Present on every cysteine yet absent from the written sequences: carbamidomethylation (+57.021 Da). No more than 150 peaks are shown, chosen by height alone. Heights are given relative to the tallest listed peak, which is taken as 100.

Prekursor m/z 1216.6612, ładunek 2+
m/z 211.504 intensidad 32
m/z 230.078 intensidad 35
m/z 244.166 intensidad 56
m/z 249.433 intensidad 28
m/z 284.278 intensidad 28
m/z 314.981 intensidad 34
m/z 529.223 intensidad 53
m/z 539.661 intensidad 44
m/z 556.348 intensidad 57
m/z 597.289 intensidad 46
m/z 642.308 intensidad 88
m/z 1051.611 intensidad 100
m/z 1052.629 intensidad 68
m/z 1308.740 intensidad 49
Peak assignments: 244.17 y2 +PK, 556.35 y5 +LAQ, 1051.61 y10, 230.08 b2 +ND, 529.22 b5 +IDA, 642.31 b6 +L
Candidate peptides:
* NDIDALIEQLQQPLDAVLAQPK [probable]
Mass error: +4.9 ppm | Share of listed intensity explained: 54% | Bond coverage: 6 of 21 | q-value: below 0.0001 | Order not fixed by the main ion series: N1-D2, I3-A5, I7-Q12, P13-V17, L18-Q20, P21-K22

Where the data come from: Apparently 1 µg total protein injected on a Q Exactive with a 12 cm column at room temperature; acetic acid may have been used in extraction. Digested with trypsin. Fragmentation method: HCD.